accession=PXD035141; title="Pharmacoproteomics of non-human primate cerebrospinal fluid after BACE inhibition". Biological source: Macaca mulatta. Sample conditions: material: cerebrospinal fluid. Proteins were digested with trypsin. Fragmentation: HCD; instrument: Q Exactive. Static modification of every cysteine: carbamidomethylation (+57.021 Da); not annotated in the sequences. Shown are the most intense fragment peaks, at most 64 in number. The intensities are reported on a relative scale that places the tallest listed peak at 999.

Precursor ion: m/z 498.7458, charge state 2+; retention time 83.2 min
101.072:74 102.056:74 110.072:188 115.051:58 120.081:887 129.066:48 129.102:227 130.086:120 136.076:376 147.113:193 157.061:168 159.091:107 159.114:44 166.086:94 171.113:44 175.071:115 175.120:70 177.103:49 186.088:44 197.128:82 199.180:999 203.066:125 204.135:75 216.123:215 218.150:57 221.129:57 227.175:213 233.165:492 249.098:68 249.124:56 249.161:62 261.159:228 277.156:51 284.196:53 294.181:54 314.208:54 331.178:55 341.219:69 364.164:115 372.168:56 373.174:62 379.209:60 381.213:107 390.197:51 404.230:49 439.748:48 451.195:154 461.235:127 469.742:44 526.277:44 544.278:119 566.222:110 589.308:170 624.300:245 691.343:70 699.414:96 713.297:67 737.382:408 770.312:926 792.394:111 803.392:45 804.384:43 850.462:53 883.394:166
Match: LLGFDSCGK
Assignment confidence: confident, 99%
Molecular formula: C43H69N11O14S; Explained intensity: 45%; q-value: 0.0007; Precursor neutral mass: 995.477 Da
Fragment annotation: 199.180: a2, 770.312: y7, 120.081: immonium F, 129.102: y1-H2O, 227.175: b2, 147.113: y1, 883.394: y8, 451.195: y4, 130.086: y1-NH3, 364.164: y3, 566.222: y5, 204.135: y2, 713.297: y6, 284.196: b3, 171.113: int(LG)
Further peaks fit a co-eluting peptide: SDTFYSFK (2+), giving 203.066: b2, 294.181: y2, 381.213: y3, 544.278: y4, 691.343: y5, 792.394: y6